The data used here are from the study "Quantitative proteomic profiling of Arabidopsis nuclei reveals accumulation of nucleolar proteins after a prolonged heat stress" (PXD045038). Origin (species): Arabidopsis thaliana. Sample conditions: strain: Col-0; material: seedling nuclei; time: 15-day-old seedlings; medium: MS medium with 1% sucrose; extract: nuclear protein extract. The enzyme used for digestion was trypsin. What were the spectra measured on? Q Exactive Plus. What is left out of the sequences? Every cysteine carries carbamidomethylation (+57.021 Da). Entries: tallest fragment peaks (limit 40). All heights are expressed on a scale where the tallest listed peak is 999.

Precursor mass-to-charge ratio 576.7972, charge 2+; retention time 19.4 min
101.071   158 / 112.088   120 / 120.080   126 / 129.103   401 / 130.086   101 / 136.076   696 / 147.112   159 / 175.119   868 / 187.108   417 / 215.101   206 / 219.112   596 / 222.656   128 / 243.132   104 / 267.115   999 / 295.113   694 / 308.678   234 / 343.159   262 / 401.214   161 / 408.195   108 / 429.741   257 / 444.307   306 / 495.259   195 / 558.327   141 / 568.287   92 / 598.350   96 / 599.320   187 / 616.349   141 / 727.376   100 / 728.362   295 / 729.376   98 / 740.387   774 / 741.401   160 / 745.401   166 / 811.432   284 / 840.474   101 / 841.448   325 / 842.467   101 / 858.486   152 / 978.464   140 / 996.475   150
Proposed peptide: YMIEGDLRR
Match confidence: 0.99
Modified residues: none | Elemental formula: C49H81N15O15S | Theoretical neutral mass: 1151.5757 Da | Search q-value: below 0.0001 | Taxon: Arabidopsis thaliana | Observed mass: 1151.580 Da | Stretches of unproven order: G5-D6, L7-R8
Annotation:
* 175.119 = y1
* 444.307 = y3
* 616.349 = y5
* 308.678 = y5 2+
* 745.401 = y6
* 858.486 = y7
* 429.741 = y7 2+
* 495.259 = y8 2+
* 295.113 = b2
* 408.195 = b3
* 978.464 = b8
* 598.350 = y5-H2O
* 599.320 = y5-NH3
* 727.376 = y6-H2O
* 728.362 = y6-NH3
* 840.474 = y7-H2O
* 841.448 = y7-NH3
* 267.115 = a2
* 568.287 = p-NH3 2+
* 243.132 = IE internal
* 112.088 = immonium R-NH3
* 136.076 = immonium Y